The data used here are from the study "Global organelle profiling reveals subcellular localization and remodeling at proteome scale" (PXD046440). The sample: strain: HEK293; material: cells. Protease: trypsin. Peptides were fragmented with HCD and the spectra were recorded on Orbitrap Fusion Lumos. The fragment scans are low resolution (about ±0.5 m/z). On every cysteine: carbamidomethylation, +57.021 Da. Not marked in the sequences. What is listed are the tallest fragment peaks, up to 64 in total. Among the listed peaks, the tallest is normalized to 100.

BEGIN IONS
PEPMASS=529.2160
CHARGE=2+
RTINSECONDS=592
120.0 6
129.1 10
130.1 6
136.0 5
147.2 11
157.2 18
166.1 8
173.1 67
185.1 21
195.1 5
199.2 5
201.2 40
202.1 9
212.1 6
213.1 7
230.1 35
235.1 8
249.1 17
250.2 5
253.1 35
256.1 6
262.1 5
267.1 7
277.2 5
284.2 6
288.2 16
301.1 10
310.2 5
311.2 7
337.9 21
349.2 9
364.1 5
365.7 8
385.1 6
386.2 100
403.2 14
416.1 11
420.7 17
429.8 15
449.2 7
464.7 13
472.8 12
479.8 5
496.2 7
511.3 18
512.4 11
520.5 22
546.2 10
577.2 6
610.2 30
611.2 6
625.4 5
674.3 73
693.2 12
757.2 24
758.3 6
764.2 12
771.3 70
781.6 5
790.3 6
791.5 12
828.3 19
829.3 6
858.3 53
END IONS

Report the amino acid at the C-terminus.
K, that is, lysine.

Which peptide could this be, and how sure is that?
DNAFNM[+15.9949]SDK, probability 99%

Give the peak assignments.
147.2 -> y1; 262.1 -> y2; 349.2 -> y3; 496.2 -> y4; 610.2 -> y5; 757.2 -> y6; 828.3 -> y7; 230.1 -> b2; 301.1 -> b3; 129.1 -> y1-H2O; 212.1 -> b2-H2O; 213.1 -> b2-NH3; 284.2 -> b3-NH3; 520.5 -> precursor-H2O++; 120.0 -> F immonium; 611.2 -> y5 isotope; 758.3 -> y6 isotope; 829.3 -> y7 isotope

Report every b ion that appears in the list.
b2 and b3.

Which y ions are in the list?
y1, y2, y3, y4, y5, y6 and y7.

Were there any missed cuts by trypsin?
There are none.